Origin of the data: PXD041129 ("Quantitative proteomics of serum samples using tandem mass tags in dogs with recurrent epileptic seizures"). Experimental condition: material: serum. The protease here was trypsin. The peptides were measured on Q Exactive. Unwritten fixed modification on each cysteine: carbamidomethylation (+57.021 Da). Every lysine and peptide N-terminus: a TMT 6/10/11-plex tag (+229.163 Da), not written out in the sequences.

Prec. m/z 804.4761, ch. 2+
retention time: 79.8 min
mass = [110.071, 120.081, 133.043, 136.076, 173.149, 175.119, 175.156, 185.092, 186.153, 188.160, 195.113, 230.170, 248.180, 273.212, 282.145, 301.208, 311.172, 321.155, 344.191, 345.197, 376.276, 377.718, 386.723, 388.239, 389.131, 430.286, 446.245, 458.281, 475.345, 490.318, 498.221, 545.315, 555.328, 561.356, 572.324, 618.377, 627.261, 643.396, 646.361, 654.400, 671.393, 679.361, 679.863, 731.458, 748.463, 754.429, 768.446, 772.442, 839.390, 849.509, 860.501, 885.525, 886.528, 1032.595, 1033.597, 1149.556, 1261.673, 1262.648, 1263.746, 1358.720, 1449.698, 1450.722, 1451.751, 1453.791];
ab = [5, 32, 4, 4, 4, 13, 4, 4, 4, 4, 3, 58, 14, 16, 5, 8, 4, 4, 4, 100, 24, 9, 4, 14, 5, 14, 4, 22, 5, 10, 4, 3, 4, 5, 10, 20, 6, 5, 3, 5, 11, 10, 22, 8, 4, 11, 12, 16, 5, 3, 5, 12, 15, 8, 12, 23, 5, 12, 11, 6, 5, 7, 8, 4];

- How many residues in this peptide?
  10 amino acid residues.

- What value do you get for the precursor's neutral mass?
  That works out to 1606.938 Da: (m/z − 1.00728) × 2.

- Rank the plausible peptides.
  N(deam)TVTLTCLVK [almost certain]

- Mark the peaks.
  133.04 [C(cam) immonium], 230.17 [whole tag], 345.20 [b1], 376.28 [y1], 446.25 [b2], 475.35 [y2], 545.32 [b3], 646.36 [b4], 748.46 [y4], 849.51 [y5], 860.50 [b6], 1263.75 [y9]

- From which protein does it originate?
  Ig-like domain-containing protein (A0A8C0M9B5), residues 444 to 453 (not unique: other genes encoding it, 9).